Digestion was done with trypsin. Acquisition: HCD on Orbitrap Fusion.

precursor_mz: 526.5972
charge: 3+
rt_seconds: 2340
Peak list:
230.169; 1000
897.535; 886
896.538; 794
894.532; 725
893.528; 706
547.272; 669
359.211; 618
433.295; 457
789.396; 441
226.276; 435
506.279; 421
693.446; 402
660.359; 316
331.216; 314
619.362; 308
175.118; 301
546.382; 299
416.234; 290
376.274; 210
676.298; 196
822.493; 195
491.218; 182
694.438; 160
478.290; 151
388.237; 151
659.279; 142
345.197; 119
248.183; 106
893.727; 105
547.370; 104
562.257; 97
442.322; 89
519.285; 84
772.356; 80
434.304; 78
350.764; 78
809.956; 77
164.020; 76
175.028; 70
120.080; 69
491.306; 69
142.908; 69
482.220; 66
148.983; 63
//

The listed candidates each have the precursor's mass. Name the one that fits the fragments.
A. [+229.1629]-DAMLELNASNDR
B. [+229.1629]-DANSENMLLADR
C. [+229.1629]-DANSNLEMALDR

It's A: [+229.1629]-DAMLELNASNDR. The b and y ions that match come to 9 for A, 3 for B and 3 for C.

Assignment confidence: near certain
Explained peaks:
m/z 175.118: y1
m/z 491.218: y4
m/z 562.257: y5
m/z 676.298: y6
m/z 345.197: b1
m/z 416.234: b2
m/z 547.272: b3
m/z 660.359: b4
m/z 789.396: b5
m/z 659.279: y6-NH3
m/z 772.356: y7-NH3
m/z 388.237: a2
m/z 519.285: a3
m/z 230.169: cleaved tag